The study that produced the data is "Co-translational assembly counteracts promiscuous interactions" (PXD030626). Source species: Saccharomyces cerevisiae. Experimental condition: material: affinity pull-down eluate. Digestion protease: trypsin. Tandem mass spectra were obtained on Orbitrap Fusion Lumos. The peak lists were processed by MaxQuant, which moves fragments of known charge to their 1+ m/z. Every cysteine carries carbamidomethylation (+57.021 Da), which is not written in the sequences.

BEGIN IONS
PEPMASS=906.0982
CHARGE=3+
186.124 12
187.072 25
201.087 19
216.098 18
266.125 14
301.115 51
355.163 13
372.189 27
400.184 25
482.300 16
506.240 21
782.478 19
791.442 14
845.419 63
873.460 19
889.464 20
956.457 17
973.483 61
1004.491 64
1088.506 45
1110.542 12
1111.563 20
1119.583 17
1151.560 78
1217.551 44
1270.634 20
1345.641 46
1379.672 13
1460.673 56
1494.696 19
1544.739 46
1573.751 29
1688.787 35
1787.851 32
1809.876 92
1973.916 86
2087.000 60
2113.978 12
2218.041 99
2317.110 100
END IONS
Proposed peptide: GENVVMLGEVDIDKEDQPLEAMER
Estimated confidence: almost certain
Mods: none
Molecular formula: C113H186N30O43S2
Calculated mass: 2715.2731 Da
Mass error: -0.1 ppm
Intensity explained: 64%
Cleavages seen: 16 of 23
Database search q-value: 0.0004
Protein match: LSM1-LSM7 complex subunit LSM1 (LSM1, P47017)
Organism: Saccharomyces cerevisiae
Order not shown by the fragments: G1-E2, G8-E9, P18-E20, A21-R24
Matched peaks:
* 187.072 = b2
* 201.087 = EA internal
* 301.115 = b3
* 372.189 = a4
* 400.184 = b4
* 506.240 = y4
* 845.419 = y7
* 956.457 = y8-NH3
* 973.483 = y8
* 1088.506 = y9
* 1217.551 = y10
* 1345.641 = y11
* 1460.673 = y12
* 1573.751 = y13
* 1688.787 = y14
* 1787.851 = y15
* 1973.916 = y17
* 2087.000 = y18
* 2218.041 = y19
* 2317.110 = y20